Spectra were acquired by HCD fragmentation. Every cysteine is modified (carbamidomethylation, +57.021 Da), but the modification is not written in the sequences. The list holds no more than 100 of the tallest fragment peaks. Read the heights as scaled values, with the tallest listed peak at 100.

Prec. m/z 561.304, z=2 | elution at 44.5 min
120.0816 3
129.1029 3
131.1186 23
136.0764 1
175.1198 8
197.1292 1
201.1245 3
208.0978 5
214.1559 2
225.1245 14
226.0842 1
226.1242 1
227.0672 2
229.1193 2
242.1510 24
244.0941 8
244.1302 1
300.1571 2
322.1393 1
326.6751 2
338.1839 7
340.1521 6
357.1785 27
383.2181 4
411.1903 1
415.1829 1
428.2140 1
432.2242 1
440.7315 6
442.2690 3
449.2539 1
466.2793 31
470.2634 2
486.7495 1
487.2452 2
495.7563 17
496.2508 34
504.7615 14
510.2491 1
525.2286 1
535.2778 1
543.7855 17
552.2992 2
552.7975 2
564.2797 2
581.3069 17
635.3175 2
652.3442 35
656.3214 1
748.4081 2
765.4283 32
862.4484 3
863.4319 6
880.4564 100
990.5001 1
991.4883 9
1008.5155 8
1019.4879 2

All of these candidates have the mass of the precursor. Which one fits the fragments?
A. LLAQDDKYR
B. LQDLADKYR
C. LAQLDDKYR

Result: B, LQDLADKYR. b and y ions with a match: 7 for A, 16 for B and 7 for C.

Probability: 0.99
Explained peaks: 175.12 = y1 +R, 338.18 = y2 +Y, 466.28 = y3 +K, 581.31 = y4 +D, 652.34 = y5 +A, 326.68 = y5²⁺, 765.43 = y6 +L, 383.22 = y6²⁺, 880.46 = y7 +D, 440.73 = y7²⁺, 1008.52 = y8 +Q, 504.76 = y8²⁺, 242.15 = b2 +LQ, 357.18 = b3 +D, 470.26 = b4 +L, 656.32 = b6 +AD, 449.25 = y3-NH3, 564.28 = y4-NH3, 635.32 = y5-NH3, 748.41 = y6-NH3, 862.45 = y7-H2O, 863.43 = y7-NH3, 990.50 = y8-H2O, 991.49 = y8-NH3, 495.76 = y8-H2O²⁺, 496.25 = y8-NH3²⁺, 225.12 = b2-NH3, 340.15 = b3-NH3, 214.16 = a2, 442.27 = a4, 552.30 = precursor-H2O²⁺, 201.12 = int(DL-CO), 229.12 = int(DL), 244.09 = int(QD), 244.13 = int(DK), 300.16 = int(DLA), 415.18 = int(DLAD), 428.21 = int(QDLA), 136.08 = immonium Y, 552.80 = precursor-H2O²⁺ 13C